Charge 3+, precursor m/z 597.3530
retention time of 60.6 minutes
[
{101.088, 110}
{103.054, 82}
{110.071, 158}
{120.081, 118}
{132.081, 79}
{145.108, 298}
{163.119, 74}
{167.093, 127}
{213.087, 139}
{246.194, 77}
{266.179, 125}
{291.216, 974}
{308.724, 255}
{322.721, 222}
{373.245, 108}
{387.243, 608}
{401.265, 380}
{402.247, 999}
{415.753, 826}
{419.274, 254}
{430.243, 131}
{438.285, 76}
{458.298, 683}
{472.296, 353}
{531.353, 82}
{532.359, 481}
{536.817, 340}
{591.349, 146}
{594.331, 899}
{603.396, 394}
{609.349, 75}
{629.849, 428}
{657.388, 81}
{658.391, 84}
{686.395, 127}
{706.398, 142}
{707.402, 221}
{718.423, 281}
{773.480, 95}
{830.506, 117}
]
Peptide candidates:
1) [iTRAQ4plex]-NK[iTRAQ4plex]LEGLEDALQK[iTRAQ4plex] | firm
Modified residues: an iTRAQ 4-plex tag on the N-terminus, an iTRAQ 4-plex tag on K2 and an iTRAQ 4-plex tag on K12 | Theoretical neutral mass: 1789.0311 Da | Explained intensity: 75% | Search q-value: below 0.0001 | Neutral mass: 1789.037 Da | Order not fixed by the main ion series: N1-K2
Peak labels:
- 145.108: whole tag
- 266.179: b2 2+
- 291.216: y1
- 322.721: b3 2+
- 387.243: b4 2+
- 401.265: y2-H2O
- 402.247: y2-NH3
- 415.753: b5 2+
- 419.274: y2
- 472.296: b6 2+
- 531.353: b2
- 532.359: y3
- 536.817: b7 2+
- 591.349: p-H2O 3+
- 594.331: b8 2+
- 603.396: y4
- 629.849: b9 2+
- 686.395: b10 2+
- 718.423: y5
- 773.480: b4
- 830.506: b5

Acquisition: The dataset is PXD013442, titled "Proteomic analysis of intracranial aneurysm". Origin (species): Homo sapiens. Experimental condition: material: brain vessel tissue; groups in itraq mix: control and three intracranial aneurysm subgroups (pooled). Protease: trypsin. How were the spectra acquired? On LTQ Orbitrap, using HCD.